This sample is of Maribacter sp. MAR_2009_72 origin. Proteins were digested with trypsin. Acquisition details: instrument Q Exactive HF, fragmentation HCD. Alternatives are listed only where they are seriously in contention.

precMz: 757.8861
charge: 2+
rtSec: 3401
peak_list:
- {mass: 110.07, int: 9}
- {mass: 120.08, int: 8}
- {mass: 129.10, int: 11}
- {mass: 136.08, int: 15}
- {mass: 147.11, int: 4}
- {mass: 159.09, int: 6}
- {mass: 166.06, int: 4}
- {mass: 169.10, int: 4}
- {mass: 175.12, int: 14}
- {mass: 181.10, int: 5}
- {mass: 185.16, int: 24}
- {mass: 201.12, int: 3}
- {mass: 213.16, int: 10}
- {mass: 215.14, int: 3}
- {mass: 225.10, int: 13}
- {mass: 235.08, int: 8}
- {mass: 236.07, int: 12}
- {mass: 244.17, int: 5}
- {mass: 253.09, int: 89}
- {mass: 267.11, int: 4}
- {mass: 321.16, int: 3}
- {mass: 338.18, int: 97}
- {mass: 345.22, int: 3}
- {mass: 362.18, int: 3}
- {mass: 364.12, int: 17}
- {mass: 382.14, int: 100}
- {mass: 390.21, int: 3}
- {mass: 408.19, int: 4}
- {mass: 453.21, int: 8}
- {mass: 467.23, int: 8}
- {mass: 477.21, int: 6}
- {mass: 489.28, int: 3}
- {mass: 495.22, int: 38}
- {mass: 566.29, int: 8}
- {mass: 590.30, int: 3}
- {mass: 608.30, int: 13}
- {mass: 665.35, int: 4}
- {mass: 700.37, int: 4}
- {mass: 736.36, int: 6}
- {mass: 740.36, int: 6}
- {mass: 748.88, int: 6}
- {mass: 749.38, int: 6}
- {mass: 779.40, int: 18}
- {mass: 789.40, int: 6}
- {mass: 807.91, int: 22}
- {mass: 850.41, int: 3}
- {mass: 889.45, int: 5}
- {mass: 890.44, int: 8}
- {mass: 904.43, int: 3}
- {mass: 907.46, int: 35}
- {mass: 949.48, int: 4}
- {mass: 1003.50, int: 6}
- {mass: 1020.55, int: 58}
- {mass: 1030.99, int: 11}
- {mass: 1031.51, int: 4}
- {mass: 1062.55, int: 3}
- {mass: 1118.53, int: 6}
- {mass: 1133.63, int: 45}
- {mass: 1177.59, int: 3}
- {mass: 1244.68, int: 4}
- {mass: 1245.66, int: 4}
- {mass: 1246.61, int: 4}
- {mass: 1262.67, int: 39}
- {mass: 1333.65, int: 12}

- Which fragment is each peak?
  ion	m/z
imm. H	110.07
imm. Y	136.08
y1	175.12
a2	225.10
b2-H2O	235.08
b2	253.09
internal HE	267.11
y2-NH3	321.16
y2	338.18
b3-H2O	364.12
b3	382.14
y3	453.21
a4	467.23
b4-H2O	477.21
b4	495.22
y4	566.29
b5-H2O	590.30
b5	608.30
y11^2	700.37
b6	736.36
precursor-H2O^2	748.88
precursor-H2O^2 M+1	749.38
y6	779.40
b7	850.41
y7-H2O	889.45
y7-NH3	890.44
y7	907.46
b8	949.48
y8	1020.55
y9	1133.63
b10	1177.59
y10	1262.67

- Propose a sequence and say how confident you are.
  DHEIIQNVLDYR, 99%
Likely co-fragmented peptide: VITTEDPAISKDVDNWVTNR [z=3] - b2 213.16, y3 390.21, y4 489.28, y6 789.40, y7 904.43, y8 1003.50, y9 1118.53, y10 1246.61, y11 1333.65